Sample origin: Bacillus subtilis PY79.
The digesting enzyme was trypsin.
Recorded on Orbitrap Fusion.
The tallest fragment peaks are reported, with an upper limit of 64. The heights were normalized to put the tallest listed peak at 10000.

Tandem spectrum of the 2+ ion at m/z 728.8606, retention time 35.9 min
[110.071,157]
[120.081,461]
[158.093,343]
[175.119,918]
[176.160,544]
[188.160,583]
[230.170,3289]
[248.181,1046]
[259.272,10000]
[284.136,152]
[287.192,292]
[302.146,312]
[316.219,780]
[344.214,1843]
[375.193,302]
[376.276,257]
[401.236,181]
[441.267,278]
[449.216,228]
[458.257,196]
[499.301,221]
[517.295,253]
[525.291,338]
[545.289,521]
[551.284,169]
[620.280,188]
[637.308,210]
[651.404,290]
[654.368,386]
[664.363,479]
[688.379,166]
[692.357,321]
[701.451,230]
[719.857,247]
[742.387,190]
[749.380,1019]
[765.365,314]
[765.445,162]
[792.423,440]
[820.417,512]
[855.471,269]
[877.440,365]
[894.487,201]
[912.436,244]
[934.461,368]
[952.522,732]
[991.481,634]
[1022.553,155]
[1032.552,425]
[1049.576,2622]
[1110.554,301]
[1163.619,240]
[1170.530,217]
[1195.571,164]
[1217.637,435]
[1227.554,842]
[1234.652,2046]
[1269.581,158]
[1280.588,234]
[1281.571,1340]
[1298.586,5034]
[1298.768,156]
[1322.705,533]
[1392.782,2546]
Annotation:
immonium F	120.081
y1-NH3	158.093
y1	175.119
cleaved tag	230.170
b1	287.192
y3-NH3	302.146
a2	316.219
b2	344.214
b3	401.236
y4-NH3	449.216
b4	458.257
a5	517.295
b5	545.289
y7-NH3	620.280
y7	637.308
a6	664.363
b6	692.357
p-H2O^2	719.857
b7	749.380
y9	765.365
a8	792.423
b8	820.417
b9	877.440
y10	912.436
b10	934.461
b11	991.481
y14	1170.530
b13	1195.571
Plausible peptides:
#1 [+229.1629]-GGGGSFGAGGGFGSR (99%)
Theoretical neutral mass: 1455.7058 Da; Matched intensity: 31%; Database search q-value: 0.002; Protein match: Keratin, type II cytoskeletal 1 (KRT1, P04264); Position in protein: 51-65; Measured neutral mass: 1455.707 Da; Specificity: one end was not made by the enzyme